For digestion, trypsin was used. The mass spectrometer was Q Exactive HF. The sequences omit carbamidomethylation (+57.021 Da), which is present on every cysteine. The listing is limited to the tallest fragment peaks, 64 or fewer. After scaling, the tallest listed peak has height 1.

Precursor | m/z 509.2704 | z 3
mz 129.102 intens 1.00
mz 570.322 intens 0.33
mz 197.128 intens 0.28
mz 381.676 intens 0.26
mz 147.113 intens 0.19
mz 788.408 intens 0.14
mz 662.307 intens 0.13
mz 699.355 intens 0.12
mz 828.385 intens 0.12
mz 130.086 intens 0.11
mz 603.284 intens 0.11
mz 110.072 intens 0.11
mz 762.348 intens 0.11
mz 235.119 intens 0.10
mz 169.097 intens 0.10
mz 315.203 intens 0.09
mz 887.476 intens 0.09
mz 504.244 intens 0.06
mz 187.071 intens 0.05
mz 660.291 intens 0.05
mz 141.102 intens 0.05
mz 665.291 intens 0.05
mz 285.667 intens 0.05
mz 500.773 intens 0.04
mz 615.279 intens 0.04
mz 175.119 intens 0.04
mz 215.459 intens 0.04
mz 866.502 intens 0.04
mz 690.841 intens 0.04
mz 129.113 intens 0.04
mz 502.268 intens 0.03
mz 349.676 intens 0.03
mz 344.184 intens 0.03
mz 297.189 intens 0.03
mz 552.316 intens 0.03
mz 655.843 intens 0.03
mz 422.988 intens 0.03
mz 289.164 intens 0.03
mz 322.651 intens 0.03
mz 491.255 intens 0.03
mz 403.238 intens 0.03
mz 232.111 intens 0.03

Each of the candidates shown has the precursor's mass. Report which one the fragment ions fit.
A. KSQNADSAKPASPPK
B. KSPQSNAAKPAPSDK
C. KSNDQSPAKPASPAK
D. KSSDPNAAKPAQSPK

Answer: C (KSNDQSPAKPASPAK). Matched fragment ions of the b and y series: 4 for A, 3 for B, 9 for C and 3 for D.

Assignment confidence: 99%
Assigned peaks:
  129.102 y1-18
  570.322 y6
  147.113 y1
  699.355 y14^2
  828.385 b8
  130.086 y1-17
  315.203 y3
  660.291 b6
  285.667 y6^2
  866.502 y9
  690.841 y14-17^2
  552.316 y6-18
  655.843 y13^2